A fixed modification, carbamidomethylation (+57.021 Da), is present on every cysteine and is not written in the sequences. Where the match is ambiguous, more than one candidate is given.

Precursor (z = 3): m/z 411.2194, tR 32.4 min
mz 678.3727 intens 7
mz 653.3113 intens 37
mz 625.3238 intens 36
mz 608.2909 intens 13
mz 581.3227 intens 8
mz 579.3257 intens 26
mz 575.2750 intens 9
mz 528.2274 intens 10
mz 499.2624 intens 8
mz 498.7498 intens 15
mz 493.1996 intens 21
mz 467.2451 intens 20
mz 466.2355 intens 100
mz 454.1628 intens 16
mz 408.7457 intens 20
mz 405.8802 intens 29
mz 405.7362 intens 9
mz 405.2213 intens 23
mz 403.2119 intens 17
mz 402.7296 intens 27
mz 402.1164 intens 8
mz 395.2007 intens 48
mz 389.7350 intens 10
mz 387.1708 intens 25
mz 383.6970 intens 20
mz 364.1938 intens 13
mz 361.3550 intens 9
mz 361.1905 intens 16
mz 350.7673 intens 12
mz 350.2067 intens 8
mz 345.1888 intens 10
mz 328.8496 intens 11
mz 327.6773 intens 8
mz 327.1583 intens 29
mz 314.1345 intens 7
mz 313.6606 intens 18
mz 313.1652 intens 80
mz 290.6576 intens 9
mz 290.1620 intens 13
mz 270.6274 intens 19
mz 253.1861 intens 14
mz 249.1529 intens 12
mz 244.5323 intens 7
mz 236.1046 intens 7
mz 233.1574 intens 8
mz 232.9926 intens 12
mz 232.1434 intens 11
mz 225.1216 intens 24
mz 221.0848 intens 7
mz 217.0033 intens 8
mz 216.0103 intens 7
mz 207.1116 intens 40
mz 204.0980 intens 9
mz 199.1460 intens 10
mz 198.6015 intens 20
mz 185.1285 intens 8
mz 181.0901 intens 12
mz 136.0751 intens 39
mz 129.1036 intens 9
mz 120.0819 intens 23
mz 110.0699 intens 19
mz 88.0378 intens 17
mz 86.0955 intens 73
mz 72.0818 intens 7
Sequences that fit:
* [Gln->pyro-Glu]-QPHHGILAYGR [75%]
Interpreted peaks:
86.0955,immonium L/I
110.0699,immonium H
136.0751,immonium Y
232.1434,y2
290.1620,y5++
327.1583,b6++
383.6970,b7++
395.2007,y3
466.2355,y4
579.3257,y5
653.3113,b6

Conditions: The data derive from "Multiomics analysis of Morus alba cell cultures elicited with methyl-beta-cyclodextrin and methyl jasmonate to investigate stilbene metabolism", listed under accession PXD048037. organism=Morus alba. Morus alba cell suspension cultures were elicited with methyl-beta-cyclodextrin plus methyl jasmonate to study stilbene biosynthesis. Elicited and control cultures were sampled over a time course, and label-free proteomics was run at 24, 48 and 72 hours alongside RNA-seq used to reannotate the genome. The sample: material: suspension culture cells; extract: total protein, phenol extraction, tryptic digest; time: 72 h. The protease here was trypsin. The peptide ions were fragmented by CID; the mass spectrometer was 6550 iFunnel Q-TOF LC/MS.